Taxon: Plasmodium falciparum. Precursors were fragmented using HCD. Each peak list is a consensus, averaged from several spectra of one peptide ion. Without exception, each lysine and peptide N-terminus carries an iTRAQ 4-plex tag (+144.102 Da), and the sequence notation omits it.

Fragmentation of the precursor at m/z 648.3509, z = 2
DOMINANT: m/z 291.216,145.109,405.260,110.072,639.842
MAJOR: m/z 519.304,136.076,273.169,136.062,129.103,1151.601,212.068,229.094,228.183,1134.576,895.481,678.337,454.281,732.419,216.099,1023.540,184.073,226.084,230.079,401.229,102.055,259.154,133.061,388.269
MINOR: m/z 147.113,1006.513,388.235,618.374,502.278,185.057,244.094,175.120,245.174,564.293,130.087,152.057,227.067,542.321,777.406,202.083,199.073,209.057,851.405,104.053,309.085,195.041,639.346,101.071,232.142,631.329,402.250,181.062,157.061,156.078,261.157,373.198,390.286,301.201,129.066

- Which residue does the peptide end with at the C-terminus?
  The residue is lysine (K).

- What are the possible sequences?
  QQYNVNNK
Probability: 99%

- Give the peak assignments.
  Imm-Q (101.07); Imm-Y (136.08); cleaved tag (145.11); int. NN (229.09); a1+ (245.17); b1+ (273.17); y1+ (291.22); y2-NH3+ (388.24); b2+ (401.23); y2+ (405.26); y3-NH3+ (502.28); y3+ (519.30); b3+ (564.29); y4+ (618.37); p-H2O++ (639.35); p-NH3++ (639.84); b4+ (678.34); y5+ (732.42); b5+ (777.41); y6+ (895.48); y7-NH3+ (1006.51); y7+ (1023.54)

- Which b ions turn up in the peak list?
  b1, b2, b3, b4 and b5.

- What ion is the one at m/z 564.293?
  You are looking at b3+ at m/z 564.293, which corresponds to the first 3 residues (QQY), charge 1+.

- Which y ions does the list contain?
  y1, y2, y3, y4, y5, y6 and y7.